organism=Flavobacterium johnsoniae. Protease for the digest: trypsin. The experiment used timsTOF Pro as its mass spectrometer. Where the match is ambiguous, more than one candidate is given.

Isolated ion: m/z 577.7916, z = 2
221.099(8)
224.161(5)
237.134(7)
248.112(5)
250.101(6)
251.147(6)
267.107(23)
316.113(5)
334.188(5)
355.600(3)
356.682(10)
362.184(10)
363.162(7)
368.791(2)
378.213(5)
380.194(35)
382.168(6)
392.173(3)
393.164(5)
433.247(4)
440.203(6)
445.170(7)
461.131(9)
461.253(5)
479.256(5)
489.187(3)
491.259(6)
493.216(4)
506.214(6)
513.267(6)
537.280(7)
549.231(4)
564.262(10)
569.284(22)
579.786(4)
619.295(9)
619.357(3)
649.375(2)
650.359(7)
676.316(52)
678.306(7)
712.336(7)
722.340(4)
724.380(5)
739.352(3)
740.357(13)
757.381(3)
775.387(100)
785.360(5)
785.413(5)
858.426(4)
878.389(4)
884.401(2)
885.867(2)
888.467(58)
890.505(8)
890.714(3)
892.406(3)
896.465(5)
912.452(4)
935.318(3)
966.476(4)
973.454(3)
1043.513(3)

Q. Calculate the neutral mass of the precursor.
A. 1153.569 Da; that is (m/z − 1.00728) times 2.

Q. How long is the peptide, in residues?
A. It has 10 residues.

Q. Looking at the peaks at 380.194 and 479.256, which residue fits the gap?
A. Gap: 99.062 | Match: valine (V) | Residue mass: 99.068

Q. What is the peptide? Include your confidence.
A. EHIVGLNC(cam)GR
Match confidence: confident, 99%
Other contenders: -

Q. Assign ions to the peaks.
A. b(2) 267.11 | b(3)-H2O 362.18 | b(3) 380.19 | y(3) 392.17 | b(4)-H2O 461.25 | b(4) 479.26 | y(4)-NH3 489.19 | y(4) 506.21 | y(9)²⁺ 513.27 | precursor-NH3²⁺ 569.28 | y(5) 619.30 | b(6) 649.38 | y(6) 676.32 | y(7) 775.39 | y(8) 888.47

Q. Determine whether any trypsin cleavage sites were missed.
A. No, none.